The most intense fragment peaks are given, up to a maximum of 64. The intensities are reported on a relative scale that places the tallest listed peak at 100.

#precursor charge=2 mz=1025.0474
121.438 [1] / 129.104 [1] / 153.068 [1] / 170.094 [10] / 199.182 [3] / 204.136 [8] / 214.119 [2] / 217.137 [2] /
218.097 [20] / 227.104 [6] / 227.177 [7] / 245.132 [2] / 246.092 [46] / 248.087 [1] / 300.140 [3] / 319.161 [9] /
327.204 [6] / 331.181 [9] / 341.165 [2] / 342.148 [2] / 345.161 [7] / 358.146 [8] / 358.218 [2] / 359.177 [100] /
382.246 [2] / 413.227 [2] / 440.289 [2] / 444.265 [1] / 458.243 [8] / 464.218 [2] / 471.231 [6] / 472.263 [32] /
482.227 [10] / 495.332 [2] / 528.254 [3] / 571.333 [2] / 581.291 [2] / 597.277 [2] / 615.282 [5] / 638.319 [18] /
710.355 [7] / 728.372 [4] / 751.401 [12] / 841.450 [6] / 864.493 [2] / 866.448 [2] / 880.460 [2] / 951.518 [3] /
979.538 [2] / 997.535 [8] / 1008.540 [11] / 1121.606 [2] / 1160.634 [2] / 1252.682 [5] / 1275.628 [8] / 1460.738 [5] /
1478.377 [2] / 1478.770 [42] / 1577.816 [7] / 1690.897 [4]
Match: NMIIVPEMIGSIIGVYN(deam)GK
Probability: 0.99
Modifications: deamidation on N17 | Elemental formula: C92H153N21O27S2 | Calculated mass: 2048.0686 Da | Mass error: +5.7 ppm | Bond coverage: 15 of 18 | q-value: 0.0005
Marked peaks:
y2 204.14
y3 319.16
y4 482.23
y5 581.29
y6 638.32
y7 751.40
y8 864.49
y9 951.52
y10 1008.54
y11 1121.61
y12 1252.68
y14 1478.77
y15 1577.82
y16 1690.90
b2 246.09
b3 359.18
b4 472.26
b5 571.33
y1-18 129.10
y4-18 464.22
y14-18 1460.74
b3-18 341.17
b3-17 342.15
a2 218.10
a3 331.18
a4 444.27
internal II-28 199.18
internal MI-28 217.14
internal PE 227.10
internal II 227.18
internal MI 245.13
internal PEM 358.15
internal MII 358.22
internal PEMI 471.23
internal PEMIG 528.25
internal PEMIGS 615.28

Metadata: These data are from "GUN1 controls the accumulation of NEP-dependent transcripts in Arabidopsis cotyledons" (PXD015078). Sample organism: Arabidopsis thaliana. The protein sample was treated with trypsin for digestion. Data were collected on Q Exactive.